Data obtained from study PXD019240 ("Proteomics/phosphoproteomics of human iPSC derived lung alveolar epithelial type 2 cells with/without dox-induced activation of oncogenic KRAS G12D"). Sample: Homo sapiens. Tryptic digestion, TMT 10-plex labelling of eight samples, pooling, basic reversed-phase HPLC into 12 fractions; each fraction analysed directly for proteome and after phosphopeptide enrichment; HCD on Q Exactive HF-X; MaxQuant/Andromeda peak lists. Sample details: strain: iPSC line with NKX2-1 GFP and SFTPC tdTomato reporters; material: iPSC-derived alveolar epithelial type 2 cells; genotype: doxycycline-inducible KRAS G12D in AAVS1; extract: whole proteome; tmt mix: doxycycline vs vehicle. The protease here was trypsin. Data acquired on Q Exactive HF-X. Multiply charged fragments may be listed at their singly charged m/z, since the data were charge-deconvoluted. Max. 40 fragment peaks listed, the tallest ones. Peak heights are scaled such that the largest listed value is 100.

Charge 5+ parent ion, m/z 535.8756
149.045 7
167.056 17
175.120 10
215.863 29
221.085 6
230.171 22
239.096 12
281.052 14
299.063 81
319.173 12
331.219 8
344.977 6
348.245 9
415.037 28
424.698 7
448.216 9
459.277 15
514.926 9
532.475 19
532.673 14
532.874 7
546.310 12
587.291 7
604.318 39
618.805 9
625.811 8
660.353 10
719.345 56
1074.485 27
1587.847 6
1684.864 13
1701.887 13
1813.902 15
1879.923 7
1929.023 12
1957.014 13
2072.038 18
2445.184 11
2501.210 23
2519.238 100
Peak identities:
mz,ion
175.120,y1 +R
319.173,y3 +SG
448.216,y4 +E
604.318,y5 +R
719.345,y6 +D
424.698,y7++ +E
1074.485,y9 +PE
1587.847,y11 +K(tmt)R
1701.887,y12 +N
331.219,b1 +(tmt)-T
459.277,b2 +Q
546.310,b3 +S
660.353,b4 +N
1957.014,b13
2072.038,b14 +D
587.291,y5-NH3
1684.864,y12-NH3
1813.902,y13-NH3
1929.023,a13
532.475,p-NH3^5
230.171,intact tag
532.673,p-NH3^5 M+1
532.874,p-NH3^5 M+2
Candidate: (tmt)-TQSNNAENK(tmt)RPEEDRESGR
P(correct): 99%
Modifications: a TMT 6/10/11-plex tag on the N-terminus and a TMT 6/10/11-plex tag on K9
Molecular formula: C101[13C]8H181N35[15N]2O41
Error: -0.3 ppm
Matched intensity: 49%
Source protein: Serine/threonine-protein kinase MARK2 (MARK2, Q7KZI7)
Location: 427-445
Precursor neutral mass: 2674.342 Da